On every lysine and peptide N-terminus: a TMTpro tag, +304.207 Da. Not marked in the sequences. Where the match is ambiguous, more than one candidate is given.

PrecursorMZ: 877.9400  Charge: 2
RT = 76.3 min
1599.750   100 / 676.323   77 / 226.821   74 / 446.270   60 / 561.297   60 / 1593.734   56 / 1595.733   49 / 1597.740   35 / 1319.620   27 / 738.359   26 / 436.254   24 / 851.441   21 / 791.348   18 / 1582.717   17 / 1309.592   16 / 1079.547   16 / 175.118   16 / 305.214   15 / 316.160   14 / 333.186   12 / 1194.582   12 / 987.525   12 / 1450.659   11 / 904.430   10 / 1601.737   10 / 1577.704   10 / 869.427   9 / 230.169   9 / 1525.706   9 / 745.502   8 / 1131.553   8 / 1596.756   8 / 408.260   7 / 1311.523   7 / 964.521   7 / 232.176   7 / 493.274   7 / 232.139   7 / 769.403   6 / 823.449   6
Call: MGMNIIN[+0.9840]DDITGR, very high, 99%
Modifications: deamidation on N7
Elemental formula: C66[13C]7H124N18[15N]2O25S2
Calculated monoisotopic mass: 1753.8663 Da
Precursor mass error: -0.5 ppm
Explained intensity: 53%
Bonds covered: 12 of 12
What each peak is: 175.118 y1+, 232.139 y2+, 305.214 tag ion, 316.160 y3-NH3+, 333.186 y3+, 408.260 a1+, 436.254 b1+, 446.270 y4+, 493.274 b2+, 561.297 y5+, 676.323 y6+, 738.359 b4+, 791.348 y7+, 823.449 a5+, 851.441 b5+, 869.427 precursor-NH3++, 904.430 y8+, 964.521 b6+, 1079.547 b7+, 1131.553 y10+, 1194.582 b8+, 1309.592 b9+, 1319.620 y12+

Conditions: Digestion of the proteins employed trypsin. Instrument used: Orbitrap Fusion Lumos.